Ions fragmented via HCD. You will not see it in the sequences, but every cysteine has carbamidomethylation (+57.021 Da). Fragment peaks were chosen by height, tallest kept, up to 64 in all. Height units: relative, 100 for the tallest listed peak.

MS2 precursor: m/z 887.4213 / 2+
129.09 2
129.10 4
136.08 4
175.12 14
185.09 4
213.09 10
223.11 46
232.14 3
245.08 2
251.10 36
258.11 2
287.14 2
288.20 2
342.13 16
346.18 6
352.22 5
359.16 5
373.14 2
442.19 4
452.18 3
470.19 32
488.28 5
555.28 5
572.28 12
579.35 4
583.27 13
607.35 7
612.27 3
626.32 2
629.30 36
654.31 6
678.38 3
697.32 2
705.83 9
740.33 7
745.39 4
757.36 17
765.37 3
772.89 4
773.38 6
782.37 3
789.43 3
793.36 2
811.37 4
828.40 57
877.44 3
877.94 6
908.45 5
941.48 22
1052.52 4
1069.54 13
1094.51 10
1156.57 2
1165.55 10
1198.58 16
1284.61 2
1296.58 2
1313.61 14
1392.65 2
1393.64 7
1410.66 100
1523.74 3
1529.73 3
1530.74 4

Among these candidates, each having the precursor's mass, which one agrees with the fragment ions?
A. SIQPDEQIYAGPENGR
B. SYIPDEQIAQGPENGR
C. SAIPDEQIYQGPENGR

B, i.e. SYIPDEQIAQGPENGR.

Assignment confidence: firm, 99%
Peak annotations:
- 1410.66: y13
- 828.40: y8
- 223.11: a2
- 251.10: b2
- 629.30: y6
- 470.19: PDEQ internal
- 941.48: y9
- 757.36: y7
- 1198.58: y11
- 342.13: PDE internal
- 175.12: y1
- 1313.61: y12
- 583.27: PDEQI internal
- 1069.54: y10
- 572.28: y5
- 213.09: PD internal
- 705.83: y13²⁺
- 1393.64: y13-NH3
- 740.33: y7-NH3
- 346.18: y3
- 654.31: PDEQIA internal
- 185.09: PD-CO internal
- 811.37: y8-NH3
- 136.08: imm. Y
- 1052.52: y10-NH3
- 612.27: y6-NH3
- 232.14: y2
- 1523.74: y14
- 373.14: DEQ internal
- 258.11: EQ internal
- 245.08: DE internal
- 1392.65: y13-H2O
- 1296.58: y12-NH3
- 697.32: y13-NH3²⁺